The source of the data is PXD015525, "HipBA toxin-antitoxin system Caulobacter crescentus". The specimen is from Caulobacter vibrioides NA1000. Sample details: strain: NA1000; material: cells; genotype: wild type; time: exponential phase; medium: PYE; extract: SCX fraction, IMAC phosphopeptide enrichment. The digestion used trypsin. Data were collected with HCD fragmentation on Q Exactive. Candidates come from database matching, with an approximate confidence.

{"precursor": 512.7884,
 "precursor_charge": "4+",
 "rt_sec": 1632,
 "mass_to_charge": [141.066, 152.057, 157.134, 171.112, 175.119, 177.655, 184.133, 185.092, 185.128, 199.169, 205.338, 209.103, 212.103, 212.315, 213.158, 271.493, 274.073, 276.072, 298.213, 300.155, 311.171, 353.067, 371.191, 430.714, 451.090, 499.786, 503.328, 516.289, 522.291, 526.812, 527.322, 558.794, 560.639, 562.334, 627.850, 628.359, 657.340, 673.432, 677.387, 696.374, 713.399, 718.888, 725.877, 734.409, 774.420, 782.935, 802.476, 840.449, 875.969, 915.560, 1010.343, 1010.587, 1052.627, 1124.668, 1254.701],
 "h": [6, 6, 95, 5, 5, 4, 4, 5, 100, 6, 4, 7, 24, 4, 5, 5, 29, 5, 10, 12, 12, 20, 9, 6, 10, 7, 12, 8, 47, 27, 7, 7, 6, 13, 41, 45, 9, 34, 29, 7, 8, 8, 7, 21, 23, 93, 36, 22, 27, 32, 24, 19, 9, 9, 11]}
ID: IALADPNVMAHLEGLTVRK
Estimated confidence: 99%
Close rivals: nothing close
Explained intensity: 72% | Cleavages seen: 13 of 18 | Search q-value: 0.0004 | Protein: Leucine--tRNA ligase (leuS, B8GW27) | Residues: 829-847 | Neutral mass: 2047.124 Da | Stretches of unproven order: I1-A2, G14-L15, T16-K19
Peak assignments:
  157.134 a2
  171.112 GL internal
  185.128 b2
  209.103 AH internal
  212.103 PN internal
  298.213 b3
  300.155 LAD internal
  311.171 PNV internal
  371.191 ALAD internal
  503.328 y4
  522.291 y14³⁺
  526.812 y9²⁺
  560.639 y15³⁺
  562.334 y10²⁺
  627.850 y11²⁺
  673.432 y6
  677.387 y12²⁺
  734.409 y13²⁺
  774.420 y14-NH3²⁺
  782.935 y14²⁺
  802.476 y7
  840.449 y15²⁺
  875.969 y16²⁺
  915.560 y8
  1052.627 y9
  1254.701 y11